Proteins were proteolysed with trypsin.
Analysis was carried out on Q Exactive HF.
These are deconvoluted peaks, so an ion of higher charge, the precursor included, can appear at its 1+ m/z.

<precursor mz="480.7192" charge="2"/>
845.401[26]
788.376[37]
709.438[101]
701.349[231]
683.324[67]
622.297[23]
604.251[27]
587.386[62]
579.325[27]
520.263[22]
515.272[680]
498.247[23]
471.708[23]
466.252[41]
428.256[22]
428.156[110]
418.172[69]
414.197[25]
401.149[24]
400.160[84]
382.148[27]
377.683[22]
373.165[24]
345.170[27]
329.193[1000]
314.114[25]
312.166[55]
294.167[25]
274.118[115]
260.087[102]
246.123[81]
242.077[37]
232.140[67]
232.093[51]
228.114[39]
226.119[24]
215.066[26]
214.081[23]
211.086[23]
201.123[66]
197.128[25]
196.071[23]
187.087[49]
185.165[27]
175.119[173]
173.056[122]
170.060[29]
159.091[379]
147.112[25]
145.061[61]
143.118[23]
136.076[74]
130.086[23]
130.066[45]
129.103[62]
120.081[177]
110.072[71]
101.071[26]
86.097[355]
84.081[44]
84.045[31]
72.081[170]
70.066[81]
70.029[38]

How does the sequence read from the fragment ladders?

Precursor neutral mass is 959.424 Da (m/z 480.7192, charge state 2+).

Here is the y series, read from the C-terminus and starting from water plus a proton (19.018):
y1 175.119: +156.101 = R
y2 232.140: +57.021 = G
y3 329.193: +97.053 = P
y4 515.272: +186.079 = W
y5 701.349: +186.077 = W
y6 788.376: +87.027 = S
y7 845.401: +57.025 = G
What is left from the last y ion to MH+: 115.03 = possibly D

Reading the b ions from the N-terminus, with a proton (1.007) as the start:
b2 173.056: +172.049 = a gap that may be D + G (this step gives no order)
b3 260.087: +87.031 = S

The steps fix [gap 115.03]GSWWPGR, where a mass stands for residues that they leave open.

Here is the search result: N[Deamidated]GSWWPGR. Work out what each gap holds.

N[Deamidated] weighs 115.027, for the gap of 115.03.
Peptide mass: 959.425 Da (calculated).

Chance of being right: 99%
Peak identities:
- y3, 329.193
- y4, 515.272
- W immonium, 159.091
- y5, 701.349
- y1, 175.119
- b2, 173.056
- internal-SW, 274.118
- b4-H2O, 428.156
- b3, 260.087
- P immonium, 70.066
- internal-SW-CO, 246.123
- y2, 232.140
- a2, 145.061
- y3-NH3, 312.166
- a3, 232.093
- y6, 788.376
- b3-H2O, 242.077
- internal-WW-CO, 345.170
- y7, 845.401
- y7-H2O^2, 414.197
- internal-WW, 373.165
- y4-NH3, 498.247